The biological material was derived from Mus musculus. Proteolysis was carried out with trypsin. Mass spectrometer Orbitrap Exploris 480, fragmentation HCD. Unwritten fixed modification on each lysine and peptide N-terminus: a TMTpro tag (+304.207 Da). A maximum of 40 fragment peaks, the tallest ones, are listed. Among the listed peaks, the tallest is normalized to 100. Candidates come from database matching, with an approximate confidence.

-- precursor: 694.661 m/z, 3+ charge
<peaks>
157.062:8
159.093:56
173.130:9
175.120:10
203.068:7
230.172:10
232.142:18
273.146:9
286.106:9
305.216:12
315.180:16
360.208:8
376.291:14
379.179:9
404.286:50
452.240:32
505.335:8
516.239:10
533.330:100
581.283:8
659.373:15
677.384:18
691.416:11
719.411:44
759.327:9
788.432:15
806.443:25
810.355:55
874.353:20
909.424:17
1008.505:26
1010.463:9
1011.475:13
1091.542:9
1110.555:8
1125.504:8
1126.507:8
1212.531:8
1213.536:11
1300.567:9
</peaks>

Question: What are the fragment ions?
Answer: 175.120: y1 +R; 232.142: y2 +G; 379.179: y3 +M(ox); 516.239: y4 +H; 759.327: y6 +NE; 874.353: y7 +D; 404.286: b1 +V; 533.330: b2 +E; 719.411: b3 +W; 806.443: b4 +S; 1008.505: b6 +SD; 315.180: y3-CH4SO; 452.240: y4-CH4SO; 581.283: y5-CH4SO; 810.355: y7-CH4SO; 909.424: y8-CH4SO; 1125.504: y10-CH4SO; 1212.531: y11-CH4SO; 788.432: b4-H2O; 1091.542: b7-H2O; 376.291: a1; 505.335: a2; 691.416: a3; 203.068: internal SD; 159.093: immonium W; 305.216: tag ion; 1126.507: y10-CH4SO iso1; 1213.536: y11-CH4SO iso1

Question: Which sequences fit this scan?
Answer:
  VEWSSDTVDNEHM(ox)GR [very strong]

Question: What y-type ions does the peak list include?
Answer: y1, y2, y3, y4, y6 and y7.

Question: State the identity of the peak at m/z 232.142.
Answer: For m/z 232.142, the assignment is y2: the last 2 residues (GR), charge 1+.

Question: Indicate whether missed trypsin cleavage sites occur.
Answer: Zero.

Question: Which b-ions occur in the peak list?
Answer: b1, b2, b3, b4 and b6.